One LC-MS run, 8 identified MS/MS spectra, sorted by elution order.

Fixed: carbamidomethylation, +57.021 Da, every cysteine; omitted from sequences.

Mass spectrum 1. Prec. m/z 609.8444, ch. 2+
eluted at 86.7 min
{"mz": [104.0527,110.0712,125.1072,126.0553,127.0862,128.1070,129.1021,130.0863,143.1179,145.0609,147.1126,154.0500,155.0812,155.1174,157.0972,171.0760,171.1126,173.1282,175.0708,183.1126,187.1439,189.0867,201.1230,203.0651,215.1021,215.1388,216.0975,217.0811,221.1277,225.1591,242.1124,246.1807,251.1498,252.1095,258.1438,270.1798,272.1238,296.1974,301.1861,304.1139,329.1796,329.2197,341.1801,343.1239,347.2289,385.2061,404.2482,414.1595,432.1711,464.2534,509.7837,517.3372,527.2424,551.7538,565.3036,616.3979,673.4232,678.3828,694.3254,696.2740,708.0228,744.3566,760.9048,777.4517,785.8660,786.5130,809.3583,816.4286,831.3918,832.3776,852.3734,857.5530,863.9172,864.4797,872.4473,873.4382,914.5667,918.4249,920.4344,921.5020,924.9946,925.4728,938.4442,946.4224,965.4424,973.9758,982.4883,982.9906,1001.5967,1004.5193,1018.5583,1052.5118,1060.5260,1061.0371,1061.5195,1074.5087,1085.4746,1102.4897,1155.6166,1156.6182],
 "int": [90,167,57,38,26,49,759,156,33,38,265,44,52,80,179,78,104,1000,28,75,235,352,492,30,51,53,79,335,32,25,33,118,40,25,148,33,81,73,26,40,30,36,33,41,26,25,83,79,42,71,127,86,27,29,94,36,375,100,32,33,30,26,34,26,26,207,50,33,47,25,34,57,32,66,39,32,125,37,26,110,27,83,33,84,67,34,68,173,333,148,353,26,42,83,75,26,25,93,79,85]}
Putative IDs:
  SESGALGVLGSIK with an M+1 precursor: high
Fragment ions:
* 147.1126 = y1
* 347.2289 = y3
* 404.2482 = y4
* 517.3372 = y5
* 616.3979 = y6
* 673.4232 = y7
* 786.5130 = y8
* 857.5530 = y9
* 914.5667 = y10
* 1001.5967 = y11
* 217.0811 = b2
* 304.1139 = b3
* 432.1711 = b5
* 129.1021 = y1-H2O
* 130.0863 = y1-NH3
* 329.2197 = y3-H2O
* 343.1239 = b4-H2O
* 414.1595 = b5-H2O
* 527.2424 = b6-H2O
* 189.0867 = a2
* 216.0975 = int. SGA
* 258.1438 = int. LGS
* 270.1798 = int. LGV
* 329.1796 = int. SGAL

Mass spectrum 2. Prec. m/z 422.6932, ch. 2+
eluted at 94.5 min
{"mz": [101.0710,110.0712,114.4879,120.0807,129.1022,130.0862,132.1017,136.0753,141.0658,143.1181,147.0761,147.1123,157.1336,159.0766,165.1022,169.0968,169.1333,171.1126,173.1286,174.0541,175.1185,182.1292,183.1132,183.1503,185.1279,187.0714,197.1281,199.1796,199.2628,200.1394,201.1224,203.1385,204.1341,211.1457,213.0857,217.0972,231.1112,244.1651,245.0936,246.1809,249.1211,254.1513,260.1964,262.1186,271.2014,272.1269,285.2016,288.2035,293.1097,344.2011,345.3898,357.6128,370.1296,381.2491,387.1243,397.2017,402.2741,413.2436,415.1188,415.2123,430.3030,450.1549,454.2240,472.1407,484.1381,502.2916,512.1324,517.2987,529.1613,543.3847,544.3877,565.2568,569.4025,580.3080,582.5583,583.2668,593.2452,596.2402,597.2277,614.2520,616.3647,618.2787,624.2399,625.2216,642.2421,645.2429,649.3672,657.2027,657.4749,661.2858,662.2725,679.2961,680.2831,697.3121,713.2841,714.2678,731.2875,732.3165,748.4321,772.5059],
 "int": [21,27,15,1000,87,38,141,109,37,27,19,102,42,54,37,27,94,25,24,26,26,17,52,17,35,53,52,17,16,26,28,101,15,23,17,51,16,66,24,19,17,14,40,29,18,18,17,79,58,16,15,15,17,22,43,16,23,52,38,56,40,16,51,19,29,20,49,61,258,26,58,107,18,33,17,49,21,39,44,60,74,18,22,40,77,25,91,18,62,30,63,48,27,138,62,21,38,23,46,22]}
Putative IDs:
  FNEGGLAI with an aluminium ion in place of three protons (+23.958 Da); the site is not settled: fairly high
Fragment ions:
* 132.1017 = y1
* 203.1385 = y2
* 583.2668 = y6
* 697.3121 = y7
* 262.1186 = b2
* 415.1188 = b3
* 472.1407 = b4
* 529.1613 = b5
* 642.2421 = b6
* 713.2841 = b7
* 185.1279 = y2-H2O
* 565.2568 = y6-H2O
* 679.2961 = y7-H2O
* 680.2831 = y7-NH3
* 245.0936 = b2-NH3
* 512.1324 = b5-NH3
* 624.2399 = b6-H2O
* 625.2216 = b6-NH3
* 387.1243 = a3
* 614.2520 = a6
* 143.1181 = int. GL-CO
* 171.1126 = int. GL
* 120.0807 = Imm-F

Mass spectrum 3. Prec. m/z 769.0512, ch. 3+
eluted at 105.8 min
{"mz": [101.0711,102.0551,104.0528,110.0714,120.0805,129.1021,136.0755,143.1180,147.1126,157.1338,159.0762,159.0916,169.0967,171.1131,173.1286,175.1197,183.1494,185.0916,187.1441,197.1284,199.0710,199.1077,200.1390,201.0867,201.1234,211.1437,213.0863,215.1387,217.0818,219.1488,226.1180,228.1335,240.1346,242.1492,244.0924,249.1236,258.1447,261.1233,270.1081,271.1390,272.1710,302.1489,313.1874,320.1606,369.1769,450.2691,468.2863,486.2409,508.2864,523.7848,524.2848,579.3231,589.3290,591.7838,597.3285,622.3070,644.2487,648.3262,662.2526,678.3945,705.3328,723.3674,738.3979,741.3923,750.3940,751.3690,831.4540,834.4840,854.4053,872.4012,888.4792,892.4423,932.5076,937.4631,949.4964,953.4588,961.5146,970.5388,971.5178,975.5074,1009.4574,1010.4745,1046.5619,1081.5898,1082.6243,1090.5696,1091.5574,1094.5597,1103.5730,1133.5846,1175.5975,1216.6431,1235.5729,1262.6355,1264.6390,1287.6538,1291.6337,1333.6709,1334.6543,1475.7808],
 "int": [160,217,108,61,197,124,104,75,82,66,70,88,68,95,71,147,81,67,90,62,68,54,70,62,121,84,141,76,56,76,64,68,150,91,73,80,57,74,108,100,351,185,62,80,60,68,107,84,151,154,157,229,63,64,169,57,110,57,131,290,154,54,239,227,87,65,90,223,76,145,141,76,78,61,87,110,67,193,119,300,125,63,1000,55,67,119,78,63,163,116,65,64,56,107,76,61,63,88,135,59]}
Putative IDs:
  ETSDAGTPLVASEPN(+0.98)GVVAGIYR with an M+1 precursor: fairly high
Fragment ions:
* 175.1197 = y1
* 508.2864 = y4
* 579.3231 = y5
* 678.3945 = y6
* 834.4840 = y8
* 949.4964 = y9
* 1046.5619 = y10
* 523.7848 = y10^2
* 1175.5975 = y11
* 1262.6355 = y12
* 1333.6709 = y13
* 662.2526 = b7
* 872.4012 = b9
* 213.0863 = b2-H2O
* 644.2487 = b7-H2O
* 953.4588 = b10-H2O
* 102.0551 = a1
* 228.1335 = int. VAG
* 240.1346 = int. VAS-H2O
* 242.1492 = int. AGI
* 244.0924 = int. DAG
* 258.1447 = int. VAS
* 270.1081 = int. PN(+0.98)G
* 369.1769 = int. PN(+0.98)GV
* 136.0755 = Imm-Y
* 524.2848 = y10^2 M+1

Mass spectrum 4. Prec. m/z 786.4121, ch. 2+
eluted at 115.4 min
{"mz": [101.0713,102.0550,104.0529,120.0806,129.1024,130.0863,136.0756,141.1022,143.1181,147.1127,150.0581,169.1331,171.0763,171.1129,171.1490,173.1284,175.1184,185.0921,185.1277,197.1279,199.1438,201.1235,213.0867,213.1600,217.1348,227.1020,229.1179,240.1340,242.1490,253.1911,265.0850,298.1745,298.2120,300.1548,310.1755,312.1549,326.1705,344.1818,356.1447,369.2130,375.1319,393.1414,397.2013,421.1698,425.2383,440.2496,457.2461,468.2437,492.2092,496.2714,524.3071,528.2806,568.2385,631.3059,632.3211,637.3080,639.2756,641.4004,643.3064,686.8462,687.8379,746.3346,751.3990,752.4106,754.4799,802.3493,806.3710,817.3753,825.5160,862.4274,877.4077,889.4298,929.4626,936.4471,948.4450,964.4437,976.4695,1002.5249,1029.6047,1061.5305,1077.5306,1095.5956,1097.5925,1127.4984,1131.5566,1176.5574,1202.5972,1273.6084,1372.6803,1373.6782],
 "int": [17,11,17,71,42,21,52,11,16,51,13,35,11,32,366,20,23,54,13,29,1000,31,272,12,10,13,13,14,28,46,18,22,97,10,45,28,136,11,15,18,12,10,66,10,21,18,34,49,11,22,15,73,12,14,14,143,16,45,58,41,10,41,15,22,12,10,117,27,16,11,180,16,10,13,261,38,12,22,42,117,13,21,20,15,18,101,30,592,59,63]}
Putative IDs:
  VVVPDIAAYDAFYK with an M+1 precursor: high
Fragment ions:
* 147.1127 = y1
* 310.1755 = y2
* 457.2461 = y3
* 528.2806 = y4
* 643.3064 = y5
* 806.3710 = y6
* 877.4077 = y7
* 948.4450 = y8
* 1061.5305 = y9
* 1176.5574 = y10
* 1273.6084 = y11
* 637.3080 = y11^2
* 1372.6803 = y12
* 686.8462 = y12^2
* 199.1438 = b2
* 298.2120 = b3
* 129.1024 = y1-H2O
* 130.0863 = y1-NH3
* 171.1490 = a2
* 169.1331 = int. VP-CO
* 185.0921 = int. PD-CO
* 185.1277 = int. IA
* 197.1279 = int. VP
* 201.1235 = int. DI-CO
* 213.0867 = int. PD
* 229.1179 = int. DI
* 300.1548 = int. DIA
* 312.1549 = int. VPD
* 326.1705 = int. PDI
* 421.1698 = int. AAYD
* 425.2383 = int. VPDI
* 468.2437 = int. PDIAA
* 631.3059 = int. PDIAAY
* 120.0806 = Imm-F
* 136.0756 = Imm-Y
* 1373.6782 = y12 M+1

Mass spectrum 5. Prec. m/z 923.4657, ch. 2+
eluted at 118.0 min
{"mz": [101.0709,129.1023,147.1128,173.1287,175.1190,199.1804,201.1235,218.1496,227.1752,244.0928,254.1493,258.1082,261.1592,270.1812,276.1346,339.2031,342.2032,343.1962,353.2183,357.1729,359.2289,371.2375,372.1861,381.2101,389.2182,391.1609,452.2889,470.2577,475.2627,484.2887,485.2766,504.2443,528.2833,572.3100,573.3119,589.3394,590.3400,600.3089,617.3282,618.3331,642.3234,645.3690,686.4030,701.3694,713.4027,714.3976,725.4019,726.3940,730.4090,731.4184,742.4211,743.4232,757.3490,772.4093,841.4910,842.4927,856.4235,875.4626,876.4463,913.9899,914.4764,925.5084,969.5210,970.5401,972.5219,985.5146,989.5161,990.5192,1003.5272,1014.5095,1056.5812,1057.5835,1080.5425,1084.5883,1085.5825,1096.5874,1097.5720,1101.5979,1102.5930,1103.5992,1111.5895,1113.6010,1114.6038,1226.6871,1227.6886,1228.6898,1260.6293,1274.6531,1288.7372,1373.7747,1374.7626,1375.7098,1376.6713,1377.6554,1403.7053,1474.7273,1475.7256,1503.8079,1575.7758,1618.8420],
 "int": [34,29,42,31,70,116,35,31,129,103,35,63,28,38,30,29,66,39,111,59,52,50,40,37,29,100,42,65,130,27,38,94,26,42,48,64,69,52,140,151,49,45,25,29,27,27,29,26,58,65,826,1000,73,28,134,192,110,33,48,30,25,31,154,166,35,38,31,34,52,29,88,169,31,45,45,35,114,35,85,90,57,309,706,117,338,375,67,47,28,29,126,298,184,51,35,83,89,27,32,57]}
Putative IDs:
  VGLTVDYQIVDNFYAK with an M+1 precursor: fairly high
Fragment ions:
* 147.1128 = y1
* 218.1496 = y2
* 381.2101 = y3
* 528.2833 = y4
* 642.3234 = y5
* 757.3490 = y6
* 856.4235 = y7
* 969.5210 = y8
* 1097.5720 = y9
* 1260.6293 = y10
* 1474.7273 = y12
* 1575.7758 = y13
* 270.1812 = b3
* 876.4463 = b8
* 989.5161 = b9
* 201.1235 = y2-NH3
* 1080.5425 = y9-NH3
* 353.2183 = b4-H2O
* 452.2889 = b5-H2O
* 972.5219 = b9-NH3
* 129.1023 = a2
* 914.4764 = precursor-NH3^2
* 101.0709 = Imm-Q
* 990.5192 = b9 M+1
* 1475.7256 = y12 M+1

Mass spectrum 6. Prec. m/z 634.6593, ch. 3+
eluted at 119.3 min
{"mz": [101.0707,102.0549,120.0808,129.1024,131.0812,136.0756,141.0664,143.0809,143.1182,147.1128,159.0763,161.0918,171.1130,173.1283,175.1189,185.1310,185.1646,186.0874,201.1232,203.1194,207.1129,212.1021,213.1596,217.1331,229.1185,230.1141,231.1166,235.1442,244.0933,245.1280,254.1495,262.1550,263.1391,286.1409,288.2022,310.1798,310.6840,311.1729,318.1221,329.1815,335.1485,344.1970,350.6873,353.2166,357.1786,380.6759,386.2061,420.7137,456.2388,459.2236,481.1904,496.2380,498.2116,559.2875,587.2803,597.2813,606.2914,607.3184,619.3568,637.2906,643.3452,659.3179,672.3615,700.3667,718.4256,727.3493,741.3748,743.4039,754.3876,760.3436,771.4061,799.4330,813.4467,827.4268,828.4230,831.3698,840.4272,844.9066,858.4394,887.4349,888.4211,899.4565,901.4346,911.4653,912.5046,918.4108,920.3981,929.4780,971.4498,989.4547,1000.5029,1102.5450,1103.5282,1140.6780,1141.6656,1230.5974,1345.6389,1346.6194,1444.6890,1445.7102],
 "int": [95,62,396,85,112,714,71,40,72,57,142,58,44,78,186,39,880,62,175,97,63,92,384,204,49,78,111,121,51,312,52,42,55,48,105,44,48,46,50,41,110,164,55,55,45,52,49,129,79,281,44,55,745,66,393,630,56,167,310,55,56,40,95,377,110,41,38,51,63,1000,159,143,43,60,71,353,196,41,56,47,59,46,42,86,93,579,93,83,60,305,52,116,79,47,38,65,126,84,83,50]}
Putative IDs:
  IVPFVDGALASAYVYCR with an M+1 precursor: high
Fragment ions:
* 175.1189 = y1
* 335.1485 = y2
* 498.2116 = y3
* 597.2813 = y4
* 760.3436 = y5
* 380.6759 = y5^2
* 918.4108 = y7
* 989.4547 = y8
* 1102.5450 = y9
* 1230.5974 = y11
* 1444.6890 = y13
* 844.9066 = y15^2
* 213.1596 = b2
* 799.4330 = b8
* 318.1221 = y2-NH3
* 481.1904 = y3-NH3
* 971.4498 = y8-H2O
* 185.1646 = a2
* 131.0812 = int. AS-CO
* 141.0664 = int. AS-H2O
* 159.0763 = int. AS
* 212.1021 = int. ASA-H2O
* 217.1331 = int. PF-CO
* 230.1141 = int. ASA
* 235.1442 = int. YV-CO
* 244.0933 = int. DGA
* 245.1280 = int. PF
* 263.1391 = int. YV
* 344.1970 = int. VPF
* 357.1786 = int. DGAL
* 459.2236 = int. PFVD
* 587.2803 = int. PFVDGA
* 120.0808 = Imm-F
* 136.0756 = Imm-Y

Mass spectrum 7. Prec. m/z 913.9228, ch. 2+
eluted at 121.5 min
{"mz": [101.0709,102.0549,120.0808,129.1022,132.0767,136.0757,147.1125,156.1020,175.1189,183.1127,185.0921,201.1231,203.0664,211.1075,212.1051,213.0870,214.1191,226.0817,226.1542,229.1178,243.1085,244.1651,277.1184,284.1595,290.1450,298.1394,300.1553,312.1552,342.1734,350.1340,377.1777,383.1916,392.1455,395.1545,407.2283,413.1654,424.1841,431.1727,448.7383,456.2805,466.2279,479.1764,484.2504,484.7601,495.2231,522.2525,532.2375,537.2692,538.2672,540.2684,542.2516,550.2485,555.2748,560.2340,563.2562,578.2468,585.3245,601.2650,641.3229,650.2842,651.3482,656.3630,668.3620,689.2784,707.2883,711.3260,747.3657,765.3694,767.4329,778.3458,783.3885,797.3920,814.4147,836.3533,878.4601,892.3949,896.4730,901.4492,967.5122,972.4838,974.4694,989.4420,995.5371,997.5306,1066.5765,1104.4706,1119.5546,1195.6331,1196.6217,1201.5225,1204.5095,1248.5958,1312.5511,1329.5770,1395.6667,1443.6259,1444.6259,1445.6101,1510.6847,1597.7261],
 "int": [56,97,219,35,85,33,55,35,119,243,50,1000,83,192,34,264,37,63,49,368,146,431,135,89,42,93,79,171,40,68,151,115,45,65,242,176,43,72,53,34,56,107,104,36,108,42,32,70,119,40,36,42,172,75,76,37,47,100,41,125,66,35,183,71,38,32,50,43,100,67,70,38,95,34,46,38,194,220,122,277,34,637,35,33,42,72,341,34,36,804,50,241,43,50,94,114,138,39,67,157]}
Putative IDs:
  EVSDFEFASYLMYPK with an M+1 precursor: high
Fragment ions:
* 147.1125 = y1
* 244.1651 = y2
* 407.2283 = y3
* 538.2672 = y4
* 651.3482 = y5
* 814.4147 = y6
* 901.4492 = y7
* 972.4838 = y8
* 1119.5546 = y9
* 1248.5958 = y10
* 1395.6667 = y11
* 1510.6847 = y12
* 1597.7261 = y13
* 229.1178 = b2
* 431.1727 = b4
* 578.2468 = b5
* 707.2883 = b6
* 129.1022 = y1-H2O
* 226.1542 = y2-H2O
* 797.3920 = y6-NH3
* 211.1075 = b2-H2O
* 298.1394 = b3-H2O
* 413.1654 = b4-H2O
* 560.2340 = b5-H2O
* 689.2784 = b6-H2O
* 836.3533 = b7-H2O
* 102.0549 = a1
* 201.1231 = a2
* 550.2485 = a5
* 203.0664 = int. SD
* 277.1184 = int. FE
* 350.1340 = int. SDF
* 392.1455 = int. DFE
* 424.1841 = int. FEF
* 479.1764 = int. SDFE
* 495.2231 = int. FEFA
* 120.0808 = Imm-F
* 136.0757 = Imm-Y

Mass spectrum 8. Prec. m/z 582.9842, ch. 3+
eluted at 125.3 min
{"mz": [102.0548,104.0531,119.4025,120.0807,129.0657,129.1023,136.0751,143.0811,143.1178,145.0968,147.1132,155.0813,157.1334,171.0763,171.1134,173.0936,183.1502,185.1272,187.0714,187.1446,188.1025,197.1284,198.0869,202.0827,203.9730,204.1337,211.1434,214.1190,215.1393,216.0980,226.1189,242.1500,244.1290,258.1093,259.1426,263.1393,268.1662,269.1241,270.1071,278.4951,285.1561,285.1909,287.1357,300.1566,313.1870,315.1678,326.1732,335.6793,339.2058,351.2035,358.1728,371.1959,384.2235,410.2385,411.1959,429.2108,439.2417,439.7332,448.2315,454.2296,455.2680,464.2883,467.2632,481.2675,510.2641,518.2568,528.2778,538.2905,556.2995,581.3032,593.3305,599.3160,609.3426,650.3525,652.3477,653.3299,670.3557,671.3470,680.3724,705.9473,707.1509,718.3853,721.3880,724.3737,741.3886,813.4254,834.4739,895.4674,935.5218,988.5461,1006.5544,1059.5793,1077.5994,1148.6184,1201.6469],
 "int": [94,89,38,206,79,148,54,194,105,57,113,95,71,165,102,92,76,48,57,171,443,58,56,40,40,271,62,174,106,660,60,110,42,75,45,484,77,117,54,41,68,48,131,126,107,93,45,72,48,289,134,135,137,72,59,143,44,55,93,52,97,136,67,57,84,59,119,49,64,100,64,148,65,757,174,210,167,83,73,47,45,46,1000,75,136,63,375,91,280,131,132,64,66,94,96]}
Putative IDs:
  NTAAAVAAAATLAGELFGK: fairly high
Fragment ions:
* 147.1132 = y1
* 204.1337 = y2
* 351.2035 = y3
* 464.2883 = y4
* 593.3305 = y5
* 650.3525 = y6
* 721.3880 = y7
* 834.4739 = y8
* 935.5218 = y9
* 1006.5544 = y10
* 1077.5994 = y11
* 216.0980 = b2
* 287.1357 = b3
* 358.1728 = b4
* 429.2108 = b5
* 528.2778 = b6
* 599.3160 = b7
* 670.3557 = b8
* 741.3886 = b9
* 129.1023 = y1-H2O
* 988.5461 = y10-H2O
* 1059.5793 = y11-H2O
* 198.0869 = b2-H2O
* 269.1241 = b3-H2O
* 270.1071 = b3-NH3
* 411.1959 = b5-H2O
* 510.2641 = b6-H2O
* 581.3032 = b7-H2O
* 652.3477 = b8-H2O
* 653.3299 = b8-NH3
* 895.4674 = b11-H2O
* 188.1025 = a2
* 259.1426 = a3
* 129.0657 = int. AG
* 143.0811 = int. AA
* 143.1178 = int. AV-CO
* 145.0968 = int. TA-CO
* 155.0813 = int. TA-H2O
* 157.1334 = int. LA-CO
* 171.1134 = int. AV
* 173.0936 = int. TA
* 185.1272 = int. LA
* 187.0714 = int. GE
* 187.1446 = int. TL-CO
* 197.1284 = int. TL-H2O
* 214.1190 = int. AAA
* 215.1393 = int. TL
* 226.1189 = int. TAA-H2O
* 242.1500 = int. AAV
* 244.1290 = int. TAA
* 258.1093 = int. AGE
* 285.1561 = int. AAAA
* 300.1566 = int. GEL
* 313.1870 = int. AAAV
* 315.1678 = int. TAAA
* 371.1959 = int. LAGE
* 102.0548 = Imm-E
* 120.0807 = Imm-F

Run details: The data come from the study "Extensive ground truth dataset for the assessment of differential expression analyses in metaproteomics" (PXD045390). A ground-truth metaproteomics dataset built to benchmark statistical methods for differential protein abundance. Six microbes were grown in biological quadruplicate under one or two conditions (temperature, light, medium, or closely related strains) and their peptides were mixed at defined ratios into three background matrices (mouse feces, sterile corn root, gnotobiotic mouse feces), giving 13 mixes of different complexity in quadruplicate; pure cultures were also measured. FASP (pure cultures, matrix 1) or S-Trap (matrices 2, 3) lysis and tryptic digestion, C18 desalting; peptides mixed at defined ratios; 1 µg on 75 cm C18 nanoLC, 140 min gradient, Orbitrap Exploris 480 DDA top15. For digestion, trypsin was used. Precursors were fragmented using HCD; instrument: Orbitrap Exploris 480.